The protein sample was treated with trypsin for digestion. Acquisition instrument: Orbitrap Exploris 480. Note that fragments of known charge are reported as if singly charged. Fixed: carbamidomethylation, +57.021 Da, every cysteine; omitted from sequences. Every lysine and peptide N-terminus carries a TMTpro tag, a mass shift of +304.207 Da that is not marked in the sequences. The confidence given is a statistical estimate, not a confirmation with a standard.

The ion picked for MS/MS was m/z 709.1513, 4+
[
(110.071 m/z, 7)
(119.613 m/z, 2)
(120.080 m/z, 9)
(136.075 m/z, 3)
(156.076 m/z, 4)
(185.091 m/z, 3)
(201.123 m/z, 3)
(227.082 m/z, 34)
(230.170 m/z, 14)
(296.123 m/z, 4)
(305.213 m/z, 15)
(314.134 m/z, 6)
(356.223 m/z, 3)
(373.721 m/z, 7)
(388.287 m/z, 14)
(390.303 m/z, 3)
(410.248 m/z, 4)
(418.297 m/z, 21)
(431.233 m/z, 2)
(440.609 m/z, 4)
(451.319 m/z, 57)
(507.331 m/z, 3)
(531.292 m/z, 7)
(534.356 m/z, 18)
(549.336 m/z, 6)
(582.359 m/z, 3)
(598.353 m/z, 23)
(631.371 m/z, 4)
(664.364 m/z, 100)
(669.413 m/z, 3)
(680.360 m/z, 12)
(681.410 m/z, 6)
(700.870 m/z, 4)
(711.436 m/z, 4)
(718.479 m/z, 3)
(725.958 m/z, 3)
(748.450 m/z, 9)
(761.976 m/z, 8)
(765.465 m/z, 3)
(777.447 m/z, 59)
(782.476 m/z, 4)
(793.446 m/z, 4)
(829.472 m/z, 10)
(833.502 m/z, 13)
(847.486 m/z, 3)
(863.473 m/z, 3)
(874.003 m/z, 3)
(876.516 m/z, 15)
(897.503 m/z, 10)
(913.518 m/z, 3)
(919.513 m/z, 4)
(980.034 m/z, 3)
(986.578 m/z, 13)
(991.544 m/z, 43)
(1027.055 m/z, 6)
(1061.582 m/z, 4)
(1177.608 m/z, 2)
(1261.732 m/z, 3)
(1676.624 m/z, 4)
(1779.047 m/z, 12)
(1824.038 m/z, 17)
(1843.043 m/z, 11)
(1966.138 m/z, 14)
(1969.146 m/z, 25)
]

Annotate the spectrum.
y1 at 451.319, y2 at 598.353, y3 at 711.436, y3²⁺ at 356.223, y4 at 782.476, y5 at 897.503, y8²⁺ at 765.465, y11 at 1843.043, b1 at 418.297, b2 at 549.336, b3 at 664.364, b4 at 777.447, b5 at 876.516, b6 at 991.544, b11²⁺ at 919.513, y2-CH4SO at 534.356, y4-CH4SO at 718.479, y5-CH4SO at 833.502, y11-CH4SO at 1779.047, y11-NH3²⁺ at 913.518, a1 at 390.303, int(TV) at 201.123, int(DPT-H2O) at 296.123, int(DPT) at 314.134, int(DKTV) at 748.450, int(PTDKT) at 847.486, tag ion at 305.213

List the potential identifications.
LMDIVDPTDKTVDALM(ox)K
Confidence in the match: 99%

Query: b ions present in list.
b1, b2, b3, b4, b5, b6 and b11.

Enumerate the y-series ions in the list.
y1, y2, y3, y4, y5, y8 and y11.